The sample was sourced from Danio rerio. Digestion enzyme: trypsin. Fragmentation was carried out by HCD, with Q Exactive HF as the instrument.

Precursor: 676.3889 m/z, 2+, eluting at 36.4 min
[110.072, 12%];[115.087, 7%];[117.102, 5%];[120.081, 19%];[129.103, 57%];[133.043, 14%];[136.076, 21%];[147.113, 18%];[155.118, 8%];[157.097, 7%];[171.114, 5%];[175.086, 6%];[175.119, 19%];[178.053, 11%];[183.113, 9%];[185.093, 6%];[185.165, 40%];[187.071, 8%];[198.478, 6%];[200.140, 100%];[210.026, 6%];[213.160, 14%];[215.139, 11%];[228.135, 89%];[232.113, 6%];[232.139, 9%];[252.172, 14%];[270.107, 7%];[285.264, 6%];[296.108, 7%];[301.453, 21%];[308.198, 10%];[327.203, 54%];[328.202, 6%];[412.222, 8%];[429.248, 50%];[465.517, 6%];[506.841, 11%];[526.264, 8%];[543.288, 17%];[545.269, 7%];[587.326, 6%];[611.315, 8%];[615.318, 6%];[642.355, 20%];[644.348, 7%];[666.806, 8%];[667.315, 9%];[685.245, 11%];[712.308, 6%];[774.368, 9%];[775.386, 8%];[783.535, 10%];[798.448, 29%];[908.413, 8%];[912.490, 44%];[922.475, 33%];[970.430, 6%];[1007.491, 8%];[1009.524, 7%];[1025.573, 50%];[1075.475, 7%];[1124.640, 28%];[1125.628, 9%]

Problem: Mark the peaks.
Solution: y1-H2O = 129.10, y1 = 147.11, int(GV) = 157.10, int(IV-CO) = 185.17, a2 = 200.14, int(IV) = 213.16, b2 = 228.14, b3 = 327.20, y4-NH3 = 412.22, y4 = 429.25, y5-NH3 = 526.26, y5 = 543.29, y6 = 642.36, y8 = 798.45, y9 = 912.49, y10 = 1025.57, y11 = 1124.64

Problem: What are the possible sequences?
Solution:
1. NIVINGVVNPNAK | secure

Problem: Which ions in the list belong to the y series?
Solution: y1, y4, y5, y6, y8, y9, y10 and y11.

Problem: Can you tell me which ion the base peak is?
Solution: The ion a2 gives the peak at m/z 200.140; it corresponds to the first 2 residues (NI), charge 1+, minus CO.

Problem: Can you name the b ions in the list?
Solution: b2 and b3.

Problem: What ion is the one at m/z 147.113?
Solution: The ion observed at m/z 147.113 is y1. It represents the last residue (K), charge 1+.